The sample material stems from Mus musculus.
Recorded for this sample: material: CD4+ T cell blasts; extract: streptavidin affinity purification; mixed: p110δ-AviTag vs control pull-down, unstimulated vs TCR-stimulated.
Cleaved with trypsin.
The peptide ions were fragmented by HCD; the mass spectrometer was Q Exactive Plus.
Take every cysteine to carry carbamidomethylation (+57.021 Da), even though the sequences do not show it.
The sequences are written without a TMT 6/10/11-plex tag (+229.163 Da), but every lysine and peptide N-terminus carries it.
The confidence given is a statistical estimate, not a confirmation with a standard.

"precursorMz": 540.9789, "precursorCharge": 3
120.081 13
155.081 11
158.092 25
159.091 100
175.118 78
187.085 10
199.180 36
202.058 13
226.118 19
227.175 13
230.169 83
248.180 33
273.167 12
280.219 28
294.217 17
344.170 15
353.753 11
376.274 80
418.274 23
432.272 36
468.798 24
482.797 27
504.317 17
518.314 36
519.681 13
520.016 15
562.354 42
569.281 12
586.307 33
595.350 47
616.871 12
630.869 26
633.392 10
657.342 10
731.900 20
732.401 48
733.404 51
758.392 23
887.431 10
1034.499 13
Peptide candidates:
#1 KFETAPGAWR, 0.99
Modifications: only the fixed ones; Intensity explained: 55%; Backbone bonds with an ion: 8 of 9; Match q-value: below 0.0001; Protein match: Ubiquitin-associated protein 2-like (Ubap2l, Q80X50); Residues: 249-258; Protein's organism: Mus musculus; Order taken from the database: P6-G7
Fragment ions:
- 175.12: y1
- 586.31: y5
- 657.34: y6
- 758.39: y7
- 887.43: y8
- 1034.50: y9
- 294.22: b1(2+)
- 432.27: b3(2+)
- 482.80: b4(2+)
- 518.31: b5(2+)
- 595.35: b7(2+)
- 630.87: b8(2+)
- 158.09: y1-NH3
- 344.17: y2-NH3
- 569.28: y5-NH3
- 155.08: int. PG
- 226.12: int. APG
- 120.08: imm. F
- 159.09: imm. W
- 230.17: tag ion